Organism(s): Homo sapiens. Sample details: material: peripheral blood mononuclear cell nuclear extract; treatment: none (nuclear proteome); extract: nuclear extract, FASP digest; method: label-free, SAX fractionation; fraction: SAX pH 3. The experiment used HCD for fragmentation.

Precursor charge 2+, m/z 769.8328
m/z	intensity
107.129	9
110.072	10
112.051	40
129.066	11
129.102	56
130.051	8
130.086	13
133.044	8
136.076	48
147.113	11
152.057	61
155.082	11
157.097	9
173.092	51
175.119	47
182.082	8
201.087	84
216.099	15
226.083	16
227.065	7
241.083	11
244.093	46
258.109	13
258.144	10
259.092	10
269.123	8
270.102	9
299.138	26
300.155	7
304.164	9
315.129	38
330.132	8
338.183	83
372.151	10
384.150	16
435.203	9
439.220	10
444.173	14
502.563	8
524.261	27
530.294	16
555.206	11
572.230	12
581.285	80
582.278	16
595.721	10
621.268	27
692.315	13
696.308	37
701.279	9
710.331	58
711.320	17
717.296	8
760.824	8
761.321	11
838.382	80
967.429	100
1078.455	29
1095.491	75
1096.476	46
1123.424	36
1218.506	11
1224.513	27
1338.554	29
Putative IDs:
  AENEQEQEGWYR, very high, 99%
PTMs: none; Elemental formula: C65H91N19O25; Calculated mass: 1537.6433 Da; Mass error: +5.0 ppm; Backbone bonds with an ion: 10 of 11; Source protein: Insulin receptor substrate 2 (IRS2, Q9Y4H2); Precursor neutral mass: 1537.651 Da
Fragment annotation: y(7) at 967.43 | b(2) at 201.09 | y(2) at 338.18 | y(4) at 581.29 | y(6) at 838.38 | y(8) at 1095.49 | y(5) at 710.33 | a(2) at 173.09 | Y immonium at 136.08 | y(1) at 175.12 | int(EN) at 244.09 | b(3) at 315.13 | y(10) at 1338.55 | y(8)-NH3 at 1078.46 | y(3) at 524.26 | y(9) at 1224.51 | int(EN-H2O) at 226.08 | int(EN-CO) at 216.10 | b(4) at 444.17 | int(EQ) at 258.11 | y(5)-H2O at 692.32 | b(5) at 572.23 | parent-NH3(2+) at 761.32 | b(5)-NH3 at 555.21 | int(NEQ) at 372.15 | b(6) at 701.28 | parent-H2O(2+) at 760.82